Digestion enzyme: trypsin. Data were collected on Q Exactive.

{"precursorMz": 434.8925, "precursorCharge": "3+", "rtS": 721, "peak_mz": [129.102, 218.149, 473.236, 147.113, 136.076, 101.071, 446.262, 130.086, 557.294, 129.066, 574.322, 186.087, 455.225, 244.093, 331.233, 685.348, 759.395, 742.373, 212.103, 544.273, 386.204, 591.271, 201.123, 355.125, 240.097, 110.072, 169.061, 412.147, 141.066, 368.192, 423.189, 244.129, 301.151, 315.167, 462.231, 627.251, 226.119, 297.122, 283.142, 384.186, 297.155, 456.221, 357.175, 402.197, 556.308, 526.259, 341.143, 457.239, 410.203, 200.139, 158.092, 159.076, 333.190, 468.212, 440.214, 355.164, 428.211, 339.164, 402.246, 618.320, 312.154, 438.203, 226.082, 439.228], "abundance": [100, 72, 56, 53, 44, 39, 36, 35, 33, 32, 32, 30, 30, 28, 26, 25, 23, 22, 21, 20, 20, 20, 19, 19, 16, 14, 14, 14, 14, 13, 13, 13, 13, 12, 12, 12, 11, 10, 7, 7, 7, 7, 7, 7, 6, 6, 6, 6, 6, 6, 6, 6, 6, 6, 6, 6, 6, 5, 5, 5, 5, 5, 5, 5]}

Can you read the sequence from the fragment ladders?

With m/z 434.8925 and charge 3+, the precursor has a neutral mass of 1301.656 Da.

y series, C-terminal residue first, counted from water plus a proton (19.018):
y1 147.113: +128.095 = K
y2 218.149: +71.036 = A
y3 331.233: +113.084 = L/I
y4 446.262: +115.029 = D
y5 574.322: +128.060 = Q
y7 759.395: +185.073 = a gap that may be A + N, or G + Q (this step gives no order)
Last y -> MH+ (whole peptide): 543.27 = a gap, left open

For the b series, read from the N-terminus and start from a proton (1.007):
b2 244.129: +243.122 = a gap that may be D + K, or R + S (this step gives no order)
b3 301.151: +57.022 = G
b4 402.197: +101.046 = T
b5 473.236: +71.039 = A
b6 544.273: +71.037 = A

Combined: [243.122]GTAA[185.073]QDLAK. These steps give only the mass of each gap. I and L are not distinguished.

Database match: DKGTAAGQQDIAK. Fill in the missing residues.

DK weighs 243.122, for the gap of 243.122.
GQ weighs 185.080, for the gap of 185.073.
Whole peptide: calculated 1301.658 Da, measured 1301.656.

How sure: 0.99
Annotation: y1-H2O at 129.102, y2 at 218.149, b5 at 473.236, y1 at 147.113, imm Q at 101.071, y4 at 446.262, y1-NH3 at 130.086, y5-NH3 at 557.294, AG internal at 129.066, y5 at 574.322, GQ internal at 186.087, b5-H2O at 455.225, QD internal at 244.093, y3 at 331.233, y6-NH3 at 685.348, y7 at 759.395, y7-NH3 at 742.373, b6 at 544.273, y2-NH3 at 201.123, GT-H2O internal at 141.066, b2 at 244.129, b3 at 301.151, b2-H2O at 226.119, b3-H2O at 283.142, b4-H2O at 384.186, QDI internal at 357.175, b4 at 402.197, y5-H2O at 556.308, b6-H2O at 526.259, y2-H2O at 200.139, GQ-CO internal at 158.092, GT internal at 159.076, QDIA internal at 428.211